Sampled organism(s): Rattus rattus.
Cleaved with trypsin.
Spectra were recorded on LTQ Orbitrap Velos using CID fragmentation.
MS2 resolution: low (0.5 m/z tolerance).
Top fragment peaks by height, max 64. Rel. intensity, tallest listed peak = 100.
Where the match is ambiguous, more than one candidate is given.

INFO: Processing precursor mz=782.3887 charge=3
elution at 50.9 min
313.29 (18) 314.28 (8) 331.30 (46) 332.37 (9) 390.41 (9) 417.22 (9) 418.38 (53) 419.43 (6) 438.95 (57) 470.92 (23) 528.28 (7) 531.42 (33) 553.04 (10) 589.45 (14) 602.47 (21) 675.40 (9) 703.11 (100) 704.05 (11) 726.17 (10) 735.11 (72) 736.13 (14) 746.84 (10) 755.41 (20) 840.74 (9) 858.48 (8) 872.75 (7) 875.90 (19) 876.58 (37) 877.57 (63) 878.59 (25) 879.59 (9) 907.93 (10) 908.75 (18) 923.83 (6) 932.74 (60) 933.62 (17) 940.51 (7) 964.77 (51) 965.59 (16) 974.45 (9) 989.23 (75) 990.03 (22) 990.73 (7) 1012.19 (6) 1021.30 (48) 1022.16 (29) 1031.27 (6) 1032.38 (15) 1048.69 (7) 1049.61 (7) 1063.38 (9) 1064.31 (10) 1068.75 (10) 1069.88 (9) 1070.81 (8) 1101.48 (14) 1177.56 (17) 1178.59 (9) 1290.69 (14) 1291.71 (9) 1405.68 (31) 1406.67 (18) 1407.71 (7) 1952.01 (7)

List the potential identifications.
[iTRAQ8plex]-LLAC[Carbamidomethyl]DGNEIDTM[Oxidation]FVDRR (very strong, 99%)

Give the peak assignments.
313.29 [y2-H2O], 331.30 [y2], 390.41 [a1 or y9(3+)], 418.38 [b1], 419.43 [b1+i], 470.92 [y7(2+)], 531.42 [b2], 589.45 [b8(2+)], 602.47 [b3], 675.40 [y5-NH3], 703.11 [b10(2+)], 735.11 [y12(2+)], 872.75 [y14(2+)], 877.57 [b5], 878.59 [b5+i], 907.93 [y15(2+)], 940.51 [y7], 964.77 [y16(2+)], 1048.69 [b7], 1177.56 [b8], 1178.59 [b8+i], 1290.69 [b9], 1291.71 [b9+i], 1405.68 [b10], 1406.67 [b10+i]

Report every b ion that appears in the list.
b1, b2, b3, b5, b7, b8, b9 and b10.

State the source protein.
Phosphatidylserine lipase ABHD16A (Abhd16a, Q6MG55, Rattus norvegicus), residues 255 to 271; it is shared, with other genes numbering 1.

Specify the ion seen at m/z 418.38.
Identity of m/z 418.38: b1 - the first residue (L), charge 1+.